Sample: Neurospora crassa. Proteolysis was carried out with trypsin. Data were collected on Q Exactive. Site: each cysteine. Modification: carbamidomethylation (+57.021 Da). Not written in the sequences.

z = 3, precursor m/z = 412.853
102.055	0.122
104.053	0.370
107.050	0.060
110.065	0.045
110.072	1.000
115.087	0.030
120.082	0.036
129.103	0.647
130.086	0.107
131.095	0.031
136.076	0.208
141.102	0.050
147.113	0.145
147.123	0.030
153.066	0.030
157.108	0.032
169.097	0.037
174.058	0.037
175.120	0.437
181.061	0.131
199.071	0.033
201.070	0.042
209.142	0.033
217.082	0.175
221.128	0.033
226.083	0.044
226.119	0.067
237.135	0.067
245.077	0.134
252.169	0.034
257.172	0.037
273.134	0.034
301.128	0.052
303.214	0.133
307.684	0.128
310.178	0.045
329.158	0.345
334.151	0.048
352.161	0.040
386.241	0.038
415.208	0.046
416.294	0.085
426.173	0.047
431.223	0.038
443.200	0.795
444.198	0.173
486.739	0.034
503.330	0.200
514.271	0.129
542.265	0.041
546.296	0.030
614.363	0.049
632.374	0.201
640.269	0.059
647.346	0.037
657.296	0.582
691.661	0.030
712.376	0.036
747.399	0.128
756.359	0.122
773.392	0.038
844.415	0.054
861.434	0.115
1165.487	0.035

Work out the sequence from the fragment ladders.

Precursor: m/z 412.853; charge: 3+; neutral mass: 1235.537 Da.

Series: y; read from: C-terminus; start: water plus a proton (19.018):
y1 175.120: +156.102 = R
y2 303.214: +128.094 = K
y3 416.294: +113.080 = L/I
y4 503.330: +87.036 = S
y5 632.374: +129.044 = E
y6 747.399: +115.025 = D
y7 861.434: +114.035 = N
From the last y ion to the whole peptide (MH+): 375.11 = a stretch of undetermined residues

Combined: [375.11]NDESLKR. These steps give only the mass of each gap. I and L are not distinguished.

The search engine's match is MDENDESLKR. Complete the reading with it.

- MDE: calculated 375.110, observed 375.11
The peptide's calculated mass is 1235.545 Da.

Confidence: 0.90
Assigned peaks: immonium E at 102.055, immonium M at 104.053, y1-H2O at 157.108, y1 at 175.120, y4^2 at 252.169, y2 at 303.214, y5-H2O^2 at 307.684, y3 at 416.294, y7^2 at 431.223, y8-H2O^2 at 486.739, y4 at 503.330, y5-H2O at 614.363, y5 at 632.374, y6 at 747.399, y7-NH3 at 844.415, y7 at 861.434